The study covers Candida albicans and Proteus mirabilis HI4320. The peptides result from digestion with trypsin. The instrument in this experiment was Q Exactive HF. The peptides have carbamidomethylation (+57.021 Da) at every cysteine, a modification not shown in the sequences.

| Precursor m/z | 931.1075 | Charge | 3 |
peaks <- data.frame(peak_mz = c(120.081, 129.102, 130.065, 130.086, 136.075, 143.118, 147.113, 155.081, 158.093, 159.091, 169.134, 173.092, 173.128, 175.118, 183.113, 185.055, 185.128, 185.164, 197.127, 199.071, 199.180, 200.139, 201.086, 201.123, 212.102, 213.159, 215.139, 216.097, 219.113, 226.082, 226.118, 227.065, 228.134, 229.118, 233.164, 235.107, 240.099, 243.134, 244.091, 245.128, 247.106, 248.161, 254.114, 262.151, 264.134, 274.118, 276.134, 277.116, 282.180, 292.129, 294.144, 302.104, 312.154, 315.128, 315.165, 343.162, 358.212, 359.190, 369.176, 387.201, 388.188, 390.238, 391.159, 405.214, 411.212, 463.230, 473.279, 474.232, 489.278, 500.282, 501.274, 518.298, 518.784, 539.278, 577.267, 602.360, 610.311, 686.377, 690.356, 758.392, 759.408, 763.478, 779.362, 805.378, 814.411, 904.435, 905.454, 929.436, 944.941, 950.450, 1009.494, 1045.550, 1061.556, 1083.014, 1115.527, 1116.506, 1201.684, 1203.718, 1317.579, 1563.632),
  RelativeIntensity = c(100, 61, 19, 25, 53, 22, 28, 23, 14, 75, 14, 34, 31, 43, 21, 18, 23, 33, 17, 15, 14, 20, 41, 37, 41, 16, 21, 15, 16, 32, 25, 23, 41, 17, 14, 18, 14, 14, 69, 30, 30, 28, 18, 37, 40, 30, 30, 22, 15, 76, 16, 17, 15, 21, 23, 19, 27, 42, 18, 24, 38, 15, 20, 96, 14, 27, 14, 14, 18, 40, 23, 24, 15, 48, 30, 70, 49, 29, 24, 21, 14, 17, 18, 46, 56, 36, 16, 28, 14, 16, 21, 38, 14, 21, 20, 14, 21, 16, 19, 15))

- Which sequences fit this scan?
  QYLIVSIEDGLNESDWDGFAYQTK
Confidence: 99%
Other contenders: n/a

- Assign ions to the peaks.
  immonium F 120.081, y1-H2O 129.102, y1-NH3 130.086, immonium Y 136.075, y1 147.113, immonium W 159.091, y2 248.161, a2 264.134, b2-H2O 274.118, internal GFA 276.134, b2 292.129, y3-H2O 358.212, y3-NH3 359.190, b3-H2O 387.201, b3-NH3 388.188, internal YLI 390.238, internal DGFA 391.159, b3 405.214, b4-H2O 500.282, b4-NH3 501.274, b4 518.298, y4 539.278, y7 814.411, y8 929.436, b9 1061.556, y9 1115.527, y11 1317.579